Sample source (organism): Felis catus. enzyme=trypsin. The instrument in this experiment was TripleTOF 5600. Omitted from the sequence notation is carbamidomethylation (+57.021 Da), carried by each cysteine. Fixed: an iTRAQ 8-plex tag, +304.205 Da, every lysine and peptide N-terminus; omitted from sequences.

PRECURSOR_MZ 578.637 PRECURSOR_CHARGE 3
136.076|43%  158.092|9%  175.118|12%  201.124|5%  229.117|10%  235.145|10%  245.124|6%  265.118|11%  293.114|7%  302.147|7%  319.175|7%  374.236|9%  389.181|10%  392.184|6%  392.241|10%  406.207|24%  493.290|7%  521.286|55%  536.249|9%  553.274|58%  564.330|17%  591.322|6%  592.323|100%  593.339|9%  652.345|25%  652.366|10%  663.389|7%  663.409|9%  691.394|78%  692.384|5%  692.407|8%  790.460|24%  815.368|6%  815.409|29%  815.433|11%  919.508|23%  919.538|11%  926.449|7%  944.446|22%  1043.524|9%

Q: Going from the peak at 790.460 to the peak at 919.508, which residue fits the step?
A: That is a gap of 129.048, so it matches glutamate (E) (residue mass 129.043).

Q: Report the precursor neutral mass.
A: M = (m/z − 1.00728) × 3 = 1732.889 Da.

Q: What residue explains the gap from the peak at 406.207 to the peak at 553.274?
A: Taking the difference yields 147.067, in agreement with phenylalanine (F), residue mass 147.068.

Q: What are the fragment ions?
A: 175.12 (y1 +R), 319.18 (y3 +GS), 406.21 (y4 +S), 553.27 (y5 +F), 652.35 (y6 +V), 815.41 (y7 +Y), 944.45 (y8 +E), 1043.52 (y9 +V), 392.24 (b1 +S), 521.29 (b2 +E), 592.32 (b3 +A), 691.39 (b4 +V), 790.46 (b5 +V), 919.51 (b6 +E), 158.09 (y1-NH3), 245.12 (y2-NH3), 302.15 (y3-NH3), 389.18 (y4-NH3), 536.25 (y5-NH3), 926.45 (y8-H2O), 493.29 (a2), 564.33 (a3), 201.12 (internal-VE-CO), 229.12 (internal-VE), 265.12 (internal-EY-CO), 293.11 (internal-EY), 392.18 (internal-VEY), 136.08 (imm(Y))

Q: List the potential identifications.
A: SEAVVEYVFSGSR
Probability correct: 99%

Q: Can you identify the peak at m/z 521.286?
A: At m/z 521.286 the ion is b2, which denotes the first 2 residues (SE), charge 1+.

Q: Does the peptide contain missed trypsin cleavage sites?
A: No, none.

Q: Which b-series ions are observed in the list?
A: b1, b2, b3, b4, b5 and b6.